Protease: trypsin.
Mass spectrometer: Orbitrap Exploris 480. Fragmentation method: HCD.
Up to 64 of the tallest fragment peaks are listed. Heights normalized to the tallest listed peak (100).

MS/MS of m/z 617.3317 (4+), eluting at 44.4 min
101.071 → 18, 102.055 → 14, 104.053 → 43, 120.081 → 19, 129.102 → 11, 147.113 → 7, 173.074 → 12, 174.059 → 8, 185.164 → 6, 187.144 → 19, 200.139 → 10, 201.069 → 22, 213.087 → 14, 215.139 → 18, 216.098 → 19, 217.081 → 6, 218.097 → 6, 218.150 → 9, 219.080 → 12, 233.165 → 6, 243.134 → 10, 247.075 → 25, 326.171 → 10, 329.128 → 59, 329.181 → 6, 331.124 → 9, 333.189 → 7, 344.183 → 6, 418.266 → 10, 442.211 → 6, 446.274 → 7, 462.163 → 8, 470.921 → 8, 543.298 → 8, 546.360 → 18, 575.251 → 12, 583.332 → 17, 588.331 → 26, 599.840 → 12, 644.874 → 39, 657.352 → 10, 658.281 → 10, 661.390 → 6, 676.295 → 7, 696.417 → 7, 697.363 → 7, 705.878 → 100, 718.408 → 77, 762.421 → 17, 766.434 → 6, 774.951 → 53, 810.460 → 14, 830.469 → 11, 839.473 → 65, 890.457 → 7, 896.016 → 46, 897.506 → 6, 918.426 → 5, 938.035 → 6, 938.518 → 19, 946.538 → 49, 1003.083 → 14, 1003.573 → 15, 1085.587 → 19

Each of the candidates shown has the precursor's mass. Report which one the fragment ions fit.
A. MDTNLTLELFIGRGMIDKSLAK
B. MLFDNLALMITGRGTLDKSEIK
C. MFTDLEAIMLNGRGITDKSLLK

A

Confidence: 99%
What each peak is: 718.408: y13(2+), 839.473: y15(2+), 774.951: y14(2+), 946.538: y17(2+), 896.016: y16(2+), 104.053: imm. M, 644.874: y12(2+), 588.331: y11(2+), 247.075: b2, 216.098: internal TN, 187.144: internal LT-CO, 120.081: imm. F, 546.360: y5, 215.139: internal LT, 1003.083: y18(2+), 102.055: imm. E, 219.080: a2, 575.251: b5, 129.102: y1-H2O, 830.469: y15-H2O(2+), 243.134: internal LE, 200.139: y2-H2O, 658.281: b6-H2O, 418.266: y4, 326.171: internal TLE-H2O, 331.124: internal DTN, 218.150: y2, 462.163: b4, 147.113: y1, 676.295: b6, 661.390: y6, 344.183: internal TLE, 938.035: y17-NH3(2+), 329.181: internal TNL, 766.434: y14-NH3(2+), 217.081: internal DT, 918.426: b8